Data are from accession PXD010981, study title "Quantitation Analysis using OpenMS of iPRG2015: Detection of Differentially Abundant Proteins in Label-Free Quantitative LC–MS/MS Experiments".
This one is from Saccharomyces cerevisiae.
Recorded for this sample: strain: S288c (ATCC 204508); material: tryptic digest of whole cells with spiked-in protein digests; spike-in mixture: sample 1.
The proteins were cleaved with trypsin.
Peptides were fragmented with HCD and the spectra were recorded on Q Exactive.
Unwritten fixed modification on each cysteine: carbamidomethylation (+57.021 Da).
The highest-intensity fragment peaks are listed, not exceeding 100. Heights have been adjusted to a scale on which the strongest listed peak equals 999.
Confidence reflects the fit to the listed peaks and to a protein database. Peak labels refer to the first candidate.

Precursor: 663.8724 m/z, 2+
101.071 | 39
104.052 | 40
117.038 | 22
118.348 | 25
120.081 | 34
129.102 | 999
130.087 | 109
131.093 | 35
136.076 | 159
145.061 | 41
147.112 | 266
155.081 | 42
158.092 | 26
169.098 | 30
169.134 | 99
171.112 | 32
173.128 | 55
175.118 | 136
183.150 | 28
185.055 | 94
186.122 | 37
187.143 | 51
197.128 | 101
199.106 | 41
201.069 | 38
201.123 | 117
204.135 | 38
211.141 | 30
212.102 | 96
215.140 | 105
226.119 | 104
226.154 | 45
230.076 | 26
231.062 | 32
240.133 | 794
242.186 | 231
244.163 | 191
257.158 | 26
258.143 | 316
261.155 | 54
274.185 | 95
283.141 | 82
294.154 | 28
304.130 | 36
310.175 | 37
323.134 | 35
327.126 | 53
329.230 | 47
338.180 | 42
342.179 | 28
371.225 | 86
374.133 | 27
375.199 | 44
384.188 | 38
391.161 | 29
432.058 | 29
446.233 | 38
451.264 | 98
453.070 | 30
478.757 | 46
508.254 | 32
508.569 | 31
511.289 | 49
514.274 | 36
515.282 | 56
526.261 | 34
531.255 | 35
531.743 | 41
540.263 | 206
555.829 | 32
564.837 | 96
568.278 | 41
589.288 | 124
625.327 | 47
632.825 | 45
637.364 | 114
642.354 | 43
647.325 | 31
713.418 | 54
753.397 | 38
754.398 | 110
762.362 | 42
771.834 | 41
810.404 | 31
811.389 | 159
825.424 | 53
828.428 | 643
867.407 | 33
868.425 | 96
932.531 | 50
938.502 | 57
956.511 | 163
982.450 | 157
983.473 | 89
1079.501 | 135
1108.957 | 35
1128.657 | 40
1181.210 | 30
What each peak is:
  147.11 y1 +K
  261.16 y2 +N
  375.20 y3 +N
  446.23 y4 +A
  828.43 y8
  956.51 y9 +K
  478.76 y9^2+
  145.06 b1 +[+43.0058]-T
  258.14 b2 +I
  371.23 b3 +L
  129.10 y1-18
  130.09 y1-17
  810.40 y8-18
  811.39 y8-17
  938.50 y9-18
  240.13 b2-18
Top candidate: [+43.0058]-TILKPGVEANNK
Match probability: 90%
Modified residues: carbamylation on the N-terminus; Molecular formula: C57H99N17O19; Bonds covered: 8 of 11; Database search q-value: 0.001; Protein's organism: Saccharomyces cerevisiae; Measured neutral mass: 1325.730 Da; Residues whose order the peaks leave open: P5-E8